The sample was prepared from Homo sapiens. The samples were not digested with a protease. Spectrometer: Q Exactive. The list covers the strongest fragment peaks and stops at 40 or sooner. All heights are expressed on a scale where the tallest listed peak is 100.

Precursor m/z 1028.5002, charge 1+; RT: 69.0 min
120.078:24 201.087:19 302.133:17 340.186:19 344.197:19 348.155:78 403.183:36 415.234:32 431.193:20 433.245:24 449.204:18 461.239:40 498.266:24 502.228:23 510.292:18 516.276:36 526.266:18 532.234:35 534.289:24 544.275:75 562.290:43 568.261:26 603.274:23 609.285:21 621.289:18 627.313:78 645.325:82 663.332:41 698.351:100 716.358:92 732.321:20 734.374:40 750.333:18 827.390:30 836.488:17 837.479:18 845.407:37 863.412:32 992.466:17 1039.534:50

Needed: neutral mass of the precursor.
M = (m/z − 1.00728) × 1 = 1027.493 Da.

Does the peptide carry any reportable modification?
No modification to report.

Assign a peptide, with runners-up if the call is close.
EAFLTTAEF, probability 0.99

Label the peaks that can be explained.
120.078,imm(F)
201.087,b2
302.133,internal TAE
348.155,b3
403.183,internal TTAE
433.245,a4
449.204,y4-H2O
461.239,b4
534.289,a5
544.275,b5-H2O
562.290,b5
568.261,y5
645.325,b6-H2O
663.332,b6
716.358,b7-H2O
734.374,b7
845.407,b8-H2O
863.412,b8

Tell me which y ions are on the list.
y5.

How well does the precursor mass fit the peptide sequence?
We calculate m/z 1028.4935, so the error is +6.5 ppm.

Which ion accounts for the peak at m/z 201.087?
m/z 201.087 is due to b2, that is, the first 2 residues (EA), charge 1+.

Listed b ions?
b2, b3, b4, b5, b6, b7 and b8.